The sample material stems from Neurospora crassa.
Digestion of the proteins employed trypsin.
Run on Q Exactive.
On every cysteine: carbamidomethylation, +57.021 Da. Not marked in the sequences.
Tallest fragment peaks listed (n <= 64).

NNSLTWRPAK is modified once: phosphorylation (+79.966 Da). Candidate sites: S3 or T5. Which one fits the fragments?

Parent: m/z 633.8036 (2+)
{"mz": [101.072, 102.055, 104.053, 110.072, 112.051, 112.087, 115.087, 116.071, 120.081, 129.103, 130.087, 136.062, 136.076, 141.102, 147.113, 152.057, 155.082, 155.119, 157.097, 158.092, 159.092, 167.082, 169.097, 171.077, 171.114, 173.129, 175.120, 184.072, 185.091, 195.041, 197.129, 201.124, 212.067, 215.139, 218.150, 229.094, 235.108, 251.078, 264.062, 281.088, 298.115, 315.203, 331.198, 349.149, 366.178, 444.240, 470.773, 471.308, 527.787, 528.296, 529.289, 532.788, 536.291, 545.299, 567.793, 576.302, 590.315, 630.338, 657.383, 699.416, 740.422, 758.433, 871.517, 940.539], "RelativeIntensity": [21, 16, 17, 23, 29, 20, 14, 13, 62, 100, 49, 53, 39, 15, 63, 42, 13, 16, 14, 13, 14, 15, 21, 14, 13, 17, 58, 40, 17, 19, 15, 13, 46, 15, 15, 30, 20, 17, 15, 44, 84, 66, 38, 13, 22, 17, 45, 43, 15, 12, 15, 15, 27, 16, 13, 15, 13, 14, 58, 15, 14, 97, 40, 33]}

The signal assigned to y6 at 758.433 and y7 at 871.517 is compatible with S3 and not with T5. The modified residue is S3: NNS[Phospho]LTWRPAK.

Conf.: very strong, 99%
Annotation: {"Imm-R-NH3": 112.087, "y1-H2O": 129.103, "y1-NH3": 130.087, "y1": 147.113, "Imm-W": 159.092, "y2-NH3": 201.124, "b2-NH3": 212.067, "y2": 218.150, "b2": 229.094, "b3-H3PO4": 298.115, "y3": 315.203, "y8-H3PO4^2": 470.773, "y4": 471.308, "y5": 657.383, "y6-H2O": 740.422, "y6": 758.433, "y7": 871.517, "y8-H3PO4": 940.539}